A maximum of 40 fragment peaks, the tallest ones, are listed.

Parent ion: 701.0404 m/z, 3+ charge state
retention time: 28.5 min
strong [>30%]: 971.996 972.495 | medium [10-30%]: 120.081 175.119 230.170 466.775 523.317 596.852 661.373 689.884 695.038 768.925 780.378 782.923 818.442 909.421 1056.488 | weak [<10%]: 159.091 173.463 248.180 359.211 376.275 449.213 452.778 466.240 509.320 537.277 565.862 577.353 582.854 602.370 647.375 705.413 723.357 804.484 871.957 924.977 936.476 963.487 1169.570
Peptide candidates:
1. [TMT6plex]-EK[TMT6plex]SELFEGWAFGSR	0.99
Modified residues: a TMT 6/10/11-plex tag on the N-terminus and a TMT 6/10/11-plex tag on K2; Molecular formula: C91[13C]8H147N21[15N]2O27; Explained intensity: 53%; Protein match: Uncharacterized protein (CTHT_0070440, G0SHL3); Protein's organism: Chaetomium thermophilum; Observed mass: 2100.099 Da; Order taken from the database: K2-E4, F11-S13
Interpreted peaks: 120.081 is imm(F), 159.091 is imm(W), 175.119 is y1, 230.170 is cleaved tag, 359.211 is b1, 449.213 is y4-NH3, 466.240 is y4, 466.775 is b4^2+, 523.317 is b5^2+, 537.277 is y5, 596.852 is b6^2+, 661.373 is b7^2+, 689.884 is b8^2+, 695.038 is precursor-H2O^3+, 723.357 is y6, 780.378 is y7, 782.923 is b9^2+, 818.442 is b10^2+, 871.957 is y13^2+, 909.421 is y8, 1056.488 is y9, 1169.570 is y10

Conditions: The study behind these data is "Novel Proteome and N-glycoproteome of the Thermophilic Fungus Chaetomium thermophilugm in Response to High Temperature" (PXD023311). Taxonomy: Thermochaetoides thermophila. Sample conditions: strain: CGMCC 3.17990; material: mycelium; medium: CCM medium; time: 3 days growth; temperature: 30, 50 and 55 °C mixed in one TMT set; fraction: 9. Peptides were generated by digestion with trypsin. Fragmentation: HCD; instrument: Q Exactive Plus.